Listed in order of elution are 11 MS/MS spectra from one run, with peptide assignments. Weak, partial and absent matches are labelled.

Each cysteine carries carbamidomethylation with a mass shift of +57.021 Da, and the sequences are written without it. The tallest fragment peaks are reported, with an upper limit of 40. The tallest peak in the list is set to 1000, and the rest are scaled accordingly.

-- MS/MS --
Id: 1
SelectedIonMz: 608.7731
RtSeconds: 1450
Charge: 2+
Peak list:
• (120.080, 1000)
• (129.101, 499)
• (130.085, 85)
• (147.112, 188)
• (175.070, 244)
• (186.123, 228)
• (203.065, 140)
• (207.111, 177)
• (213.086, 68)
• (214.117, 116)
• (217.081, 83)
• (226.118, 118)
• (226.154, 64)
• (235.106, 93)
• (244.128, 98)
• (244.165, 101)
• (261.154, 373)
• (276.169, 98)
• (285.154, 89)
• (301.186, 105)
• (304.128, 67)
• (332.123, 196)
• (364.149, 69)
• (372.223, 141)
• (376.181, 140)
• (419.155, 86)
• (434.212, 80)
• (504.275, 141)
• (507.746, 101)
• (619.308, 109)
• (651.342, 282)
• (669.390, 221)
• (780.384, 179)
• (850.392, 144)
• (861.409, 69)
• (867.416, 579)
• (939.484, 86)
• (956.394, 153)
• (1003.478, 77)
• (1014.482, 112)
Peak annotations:
* 147.11 = y_1
* 261.15 = y_2
* 376.18 = y_3
* 504.28 = y_4
* 651.34 = y_5
* 780.38 = y_6
* 867.42 = y_7
* 434.21 = y_7(2+)
* 1014.48 = y_8
* 507.75 = y_8(2+)
* 203.07 = b_2
* 956.39 = b_8
* 129.10 = y_1-H2O
* 130.09 = y_1-NH3
* 244.13 = y_2-NH3
* 850.39 = y_7-NH3
* 332.12 = b_3-H2O
* 419.16 = b_4-H2O
* 175.07 = a_2
* 207.11 = internal SF-CO
* 217.08 = internal SE
* 235.11 = internal SF
* 276.17 = internal FK
* 364.15 = internal FSE
* 120.08 = immonium F
Proposed sequence: DSFSEFKDNK - near certain, 99%
PTMs: none
Mass error: -7.5 ppm
Backbone bonds with an ion: 8 of 9
Taxon: Flavobacterium johnsoniae
Peptide ends: one end was not made by the enzyme

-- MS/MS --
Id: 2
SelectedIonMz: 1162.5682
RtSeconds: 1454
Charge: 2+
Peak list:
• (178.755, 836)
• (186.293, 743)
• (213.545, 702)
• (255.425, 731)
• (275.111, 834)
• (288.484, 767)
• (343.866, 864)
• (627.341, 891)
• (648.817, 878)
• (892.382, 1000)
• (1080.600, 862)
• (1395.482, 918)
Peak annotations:
* 1080.60 = y_9
* 892.38 = b_7
Proposed sequence: LNFSWDEVHDIAEQLEHIK as its M+1 isotope - toss-up, 60% or anything else - toss-up, 40%

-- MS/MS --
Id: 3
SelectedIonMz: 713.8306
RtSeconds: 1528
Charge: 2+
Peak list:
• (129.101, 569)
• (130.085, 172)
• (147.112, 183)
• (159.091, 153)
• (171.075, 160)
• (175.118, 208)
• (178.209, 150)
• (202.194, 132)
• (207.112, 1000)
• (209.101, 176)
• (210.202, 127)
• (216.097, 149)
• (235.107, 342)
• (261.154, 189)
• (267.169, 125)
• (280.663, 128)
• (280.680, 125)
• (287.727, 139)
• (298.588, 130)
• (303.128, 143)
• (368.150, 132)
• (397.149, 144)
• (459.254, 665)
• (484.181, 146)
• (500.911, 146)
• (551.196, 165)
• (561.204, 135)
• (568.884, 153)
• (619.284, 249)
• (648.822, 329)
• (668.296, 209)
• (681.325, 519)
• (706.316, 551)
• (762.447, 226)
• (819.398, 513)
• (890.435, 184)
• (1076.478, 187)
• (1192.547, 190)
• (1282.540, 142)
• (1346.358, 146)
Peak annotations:
* 147.11 = y_1
* 261.15 = y_2
* 459.25 = y_4
* 619.28 = y_5
* 706.32 = y_6
* 819.40 = y_7
* 890.44 = y_8
* 1192.55 = y_11
* 235.11 = b_2
* 129.10 = y_1-H2O
* 130.09 = y_1-NH3
* 207.11 = a_2
* 216.10 = internal NT
* 303.13 = internal SNT
Proposed sequence: SFSNTALSCPTNK - near certain, 99%
PTMs: only the fixed ones
Mass error: -6.4 ppm
Backbone bonds with an ion: 8 of 12
Taxon: Flavobacterium johnsoniae
Peptide ends: one end was not made by the enzyme

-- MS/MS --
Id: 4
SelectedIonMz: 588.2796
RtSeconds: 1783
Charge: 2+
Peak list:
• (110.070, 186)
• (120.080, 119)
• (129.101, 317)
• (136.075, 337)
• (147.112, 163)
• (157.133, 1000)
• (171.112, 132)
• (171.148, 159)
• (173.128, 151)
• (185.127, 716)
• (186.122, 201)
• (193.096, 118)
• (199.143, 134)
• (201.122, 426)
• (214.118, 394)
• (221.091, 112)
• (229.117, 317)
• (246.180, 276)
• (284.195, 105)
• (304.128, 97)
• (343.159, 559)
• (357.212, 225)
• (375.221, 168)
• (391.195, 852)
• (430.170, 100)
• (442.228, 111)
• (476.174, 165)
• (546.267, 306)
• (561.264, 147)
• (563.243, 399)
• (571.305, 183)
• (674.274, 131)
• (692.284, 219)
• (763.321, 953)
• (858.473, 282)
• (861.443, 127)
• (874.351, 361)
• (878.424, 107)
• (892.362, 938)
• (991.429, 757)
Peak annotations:
* 147.11 = y_1
* 391.20 = y_3
* 563.24 = y_5
* 692.28 = y_6
* 763.32 = y_7
* 892.36 = y_8
* 991.43 = y_9
* 185.13 = b_2
* 284.20 = b_3
* 129.10 = y_1-H2O
* 674.27 = y_6-H2O
* 874.35 = y_8-H2O
* 157.13 = a_2
* 201.12 = internal VE-CO
* 229.12 = internal VE
* 120.08 = immonium F
Proposed sequence: ALVEAEGDFD[Dehydrated]K - very likely, 85% or anything else - long shot, 15%
PTMs: dehydration on D10
Mass error: -5.1 ppm
Backbone bonds with an ion: 7 of 10
Taxon: Flavobacterium johnsoniae

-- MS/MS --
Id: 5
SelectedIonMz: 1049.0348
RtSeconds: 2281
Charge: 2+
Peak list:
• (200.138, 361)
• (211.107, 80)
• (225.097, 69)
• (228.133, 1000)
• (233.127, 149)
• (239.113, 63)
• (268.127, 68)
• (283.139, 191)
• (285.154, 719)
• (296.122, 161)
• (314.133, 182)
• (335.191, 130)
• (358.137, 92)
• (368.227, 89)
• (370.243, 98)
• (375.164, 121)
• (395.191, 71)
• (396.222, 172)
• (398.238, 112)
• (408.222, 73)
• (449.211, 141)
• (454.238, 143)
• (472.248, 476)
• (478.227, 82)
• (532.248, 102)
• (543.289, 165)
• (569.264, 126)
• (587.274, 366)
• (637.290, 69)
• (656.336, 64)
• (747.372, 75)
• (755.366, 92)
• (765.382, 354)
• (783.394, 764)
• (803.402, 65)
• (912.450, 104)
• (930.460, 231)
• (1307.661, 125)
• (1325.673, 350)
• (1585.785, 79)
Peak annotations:
* 335.19 = y_3
* 472.25 = y_4
* 587.27 = y_5
* 783.39 = y_7
* 930.46 = y_8
* 1325.67 = y_12
* 1585.79 = y_14
* 228.13 = b_2
* 285.15 = b_3
* 398.24 = b_4
* 454.24 = y_4-H2O
* 569.26 = y_5-H2O
* 765.38 = y_7-H2O
* 912.45 = y_8-H2O
* 1307.66 = y_12-H2O
* 211.11 = b_2-NH3
* 268.13 = b_3-NH3
* 755.37 = b_7-NH3
* 200.14 = a_2
* 370.24 = a_4
* 239.11 = internal HT
* 283.14 = internal PAN
* 375.16 = internal NPY
* 396.22 = internal PANL
* 449.21 = internal PVN[Deamidated]H
* 543.29 = internal PANLF
* 637.29 = internal PVN[Deamidated]HTS
* 656.34 = internal PYPANL
Proposed sequence: NLGINPYPANLFPVN[Deamidated]HTSK - near certain, 99%
PTMs: deamidation on N15
Mass error: -6.7 ppm
Backbone bonds with an ion: 10 of 18
Taxon: Flavobacterium johnsoniae

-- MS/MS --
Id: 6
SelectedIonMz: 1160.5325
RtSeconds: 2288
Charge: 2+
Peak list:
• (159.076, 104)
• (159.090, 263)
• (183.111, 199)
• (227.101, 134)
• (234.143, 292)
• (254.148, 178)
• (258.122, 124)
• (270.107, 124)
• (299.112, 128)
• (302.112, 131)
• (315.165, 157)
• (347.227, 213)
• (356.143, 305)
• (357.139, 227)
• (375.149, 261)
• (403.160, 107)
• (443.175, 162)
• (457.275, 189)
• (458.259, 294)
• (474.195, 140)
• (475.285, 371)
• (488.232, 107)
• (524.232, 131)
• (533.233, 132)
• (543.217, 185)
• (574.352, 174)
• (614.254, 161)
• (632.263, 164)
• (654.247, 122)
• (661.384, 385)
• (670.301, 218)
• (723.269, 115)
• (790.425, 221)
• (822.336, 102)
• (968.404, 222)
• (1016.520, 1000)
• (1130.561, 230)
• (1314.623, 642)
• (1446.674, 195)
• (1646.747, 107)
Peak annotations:
* 234.14 = y_2
* 347.23 = y_3
* 475.29 = y_4
* 574.35 = y_5
* 661.38 = y_6
* 790.43 = y_7
* 1016.52 = y_9
* 1130.56 = y_10
* 1446.67 = y_13
* 1646.75 = y_15
* 488.23 = b_5
* 457.28 = y_4-H2O
* 458.26 = y_4-NH3
* 1314.62 = y_11-H2O
* 183.11 = b_2-H2O
* 254.15 = b_3-H2O
* 159.08 = internal SA
* 227.10 = internal PE
* 258.12 = internal WA
* 302.11 = internal DW
* 315.17 = internal SVQ
* 356.14 = internal PEE
* 375.15 = internal SATD
* 403.16 = internal TDW
* 443.18 = internal PEES
* 474.20 = internal ATDW
* 543.22 = internal W[Oxidation]NPE
* 670.30 = internal PEESVQ
* 159.09 = immonium W
Proposed sequence: ISATDWAEGGW[Oxidation]NPEESVQLSK - likely, 70% or anything else - long shot, 30%

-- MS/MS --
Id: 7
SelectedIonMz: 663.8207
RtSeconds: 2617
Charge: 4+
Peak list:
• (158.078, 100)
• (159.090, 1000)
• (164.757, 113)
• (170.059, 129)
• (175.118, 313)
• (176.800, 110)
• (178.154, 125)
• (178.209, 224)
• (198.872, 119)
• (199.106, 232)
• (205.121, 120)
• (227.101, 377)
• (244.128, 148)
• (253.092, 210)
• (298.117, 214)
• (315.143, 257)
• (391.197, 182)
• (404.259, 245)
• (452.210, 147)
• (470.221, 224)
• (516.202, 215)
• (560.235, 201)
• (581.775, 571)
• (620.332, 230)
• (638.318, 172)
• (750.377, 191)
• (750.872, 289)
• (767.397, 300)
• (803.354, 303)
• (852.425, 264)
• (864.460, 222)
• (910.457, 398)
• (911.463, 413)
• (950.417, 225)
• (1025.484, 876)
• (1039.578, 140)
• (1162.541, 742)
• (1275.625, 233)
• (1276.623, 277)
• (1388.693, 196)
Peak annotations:
* 175.12 = y_1
* 404.26 = y_3
* 620.33 = y_5
* 767.40 = y_6
* 910.46 = y_7
* 1025.48 = y_8
* 1162.54 = y_9
* 581.78 = y_9(2+)
* 1275.63 = y_10
* 638.32 = y_10(2+)
* 244.13 = b_2
* 470.22 = b_4
* 803.35 = b_7
* 950.42 = b_8
* 750.38 = y_6-NH3
* 227.10 = b_2-NH3
* 452.21 = b_4-H2O
* 560.24 = b_9-NH3(2+)
* 253.09 = internal HD
* 315.14 = internal WQ
* 159.09 = immonium W
* 911.46 = y_7+i
* 1276.62 = y_10+i
Proposed sequence: KDPEFGEFWQIIHDE[Methyl]FSETKR - very likely, 90%
PTMs: methylation on E15
Mass error: -4.5 ppm
Backbone bonds with an ion: 12 of 20
Taxon: Flavobacterium johnsoniae

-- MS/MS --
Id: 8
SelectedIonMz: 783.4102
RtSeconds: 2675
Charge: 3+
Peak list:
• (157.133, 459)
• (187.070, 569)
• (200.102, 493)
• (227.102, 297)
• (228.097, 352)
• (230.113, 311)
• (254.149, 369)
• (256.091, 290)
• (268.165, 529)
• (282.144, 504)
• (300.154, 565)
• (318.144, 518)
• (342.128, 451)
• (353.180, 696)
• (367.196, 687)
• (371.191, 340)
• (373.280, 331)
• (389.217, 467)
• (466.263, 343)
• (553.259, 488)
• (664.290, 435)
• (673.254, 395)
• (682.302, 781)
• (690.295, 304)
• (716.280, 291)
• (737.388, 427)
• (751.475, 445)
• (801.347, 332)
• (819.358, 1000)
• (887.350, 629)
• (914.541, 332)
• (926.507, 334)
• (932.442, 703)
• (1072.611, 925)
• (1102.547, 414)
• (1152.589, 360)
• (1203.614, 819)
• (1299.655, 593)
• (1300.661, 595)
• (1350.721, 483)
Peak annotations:
* 373.28 = y_3
* 751.48 = y_7
* 914.54 = y_8
* 1072.61 = y_10
* 1350.72 = y_12
* 187.07 = b_2
* 300.15 = b_3
* 371.19 = b_4
* 282.14 = b_3-H2O
* 353.18 = b_4-H2O
* 466.26 = b_5-H2O
Proposed sequence: EGLALLN[Deamidated]GTQFMSAYGAHILIK - very likely, 85% or anything else - long shot, 15%
PTMs: deamidation on N7
Mass error: -6.7 ppm
Backbone bonds with an ion: 8 of 21
Taxon: Flavobacterium johnsoniae

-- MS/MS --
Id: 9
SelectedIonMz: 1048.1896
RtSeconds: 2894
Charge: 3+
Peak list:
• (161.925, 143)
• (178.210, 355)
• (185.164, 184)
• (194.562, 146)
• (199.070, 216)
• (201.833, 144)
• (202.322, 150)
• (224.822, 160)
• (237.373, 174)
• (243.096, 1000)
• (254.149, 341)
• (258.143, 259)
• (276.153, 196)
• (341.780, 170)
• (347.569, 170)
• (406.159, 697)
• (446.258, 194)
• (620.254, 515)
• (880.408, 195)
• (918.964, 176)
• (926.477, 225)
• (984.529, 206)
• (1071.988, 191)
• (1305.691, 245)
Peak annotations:
* 276.15 = y_2
* 446.26 = y_4
* 243.10 = b_2
* 406.16 = b_3
* 620.25 = b_5
* 880.41 = b_7
* 258.14 = y_2-H2O
Proposed sequence: [Delta:H(2)C(2)]-TDYVDLFLLHRPSPLM[Oxidation]QADEIAEAVEK - long shot, 35% or anything else - likely, 65%

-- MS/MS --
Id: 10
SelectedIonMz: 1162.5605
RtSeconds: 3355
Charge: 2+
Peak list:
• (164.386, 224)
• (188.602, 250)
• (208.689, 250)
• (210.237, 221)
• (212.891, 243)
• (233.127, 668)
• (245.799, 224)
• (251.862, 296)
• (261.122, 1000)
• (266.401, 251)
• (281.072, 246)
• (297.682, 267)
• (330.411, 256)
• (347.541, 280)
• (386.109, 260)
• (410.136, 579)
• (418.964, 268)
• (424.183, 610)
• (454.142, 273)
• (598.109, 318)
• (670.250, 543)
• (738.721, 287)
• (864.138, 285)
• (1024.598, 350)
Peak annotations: none made
Proposed sequence: unassigned

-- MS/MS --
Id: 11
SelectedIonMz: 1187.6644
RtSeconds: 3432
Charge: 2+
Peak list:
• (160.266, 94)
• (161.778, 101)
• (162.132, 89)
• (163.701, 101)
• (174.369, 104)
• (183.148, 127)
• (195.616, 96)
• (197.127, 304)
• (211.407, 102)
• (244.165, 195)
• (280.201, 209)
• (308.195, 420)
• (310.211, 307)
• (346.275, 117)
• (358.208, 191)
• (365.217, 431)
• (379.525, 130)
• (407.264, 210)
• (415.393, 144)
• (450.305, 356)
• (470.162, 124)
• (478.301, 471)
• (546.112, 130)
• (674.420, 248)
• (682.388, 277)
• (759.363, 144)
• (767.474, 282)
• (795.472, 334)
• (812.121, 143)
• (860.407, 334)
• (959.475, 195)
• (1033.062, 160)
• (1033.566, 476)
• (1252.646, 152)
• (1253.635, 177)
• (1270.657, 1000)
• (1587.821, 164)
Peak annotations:
* 244.17 = y_2
* 358.21 = y_3
* 759.36 = y_7
* 860.41 = y_8
* 959.48 = y_9
* 1270.66 = y_12
* 1587.82 = y_15
* 1033.06 = y_20(2+)
* 197.13 = b_2
* 310.21 = b_3
* 407.26 = b_4
* 674.42 = b_7
* 1252.65 = y_12-H2O
* 1253.64 = y_12-NH3
* 308.20 = internal LPP
* 365.22 = internal GLPP
* 478.30 = internal PPLGI
Proposed sequence: [Delta:H(2)C(2)]-LGLPPLGIFGIPLTVTGTQDNPK - very likely, 85% or anything else - long shot, 15%
PTMs: an acetaldehyde adduct on the N-terminus
Mass error: -7.0 ppm
Backbone bonds with an ion: 11 of 22
Taxon: Flavobacterium johnsoniae

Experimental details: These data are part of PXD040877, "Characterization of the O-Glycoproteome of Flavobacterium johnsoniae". Organism of origin: Flavobacterium johnsoniae UW101. The sample: strain: UW101; material: soluble fraction; extract: SDS-PAGE gel bands, trypsin digest. Cleavage enzyme: trypsin. The mass spectrometer used for acquisition was Orbitrap Fusion Lumos.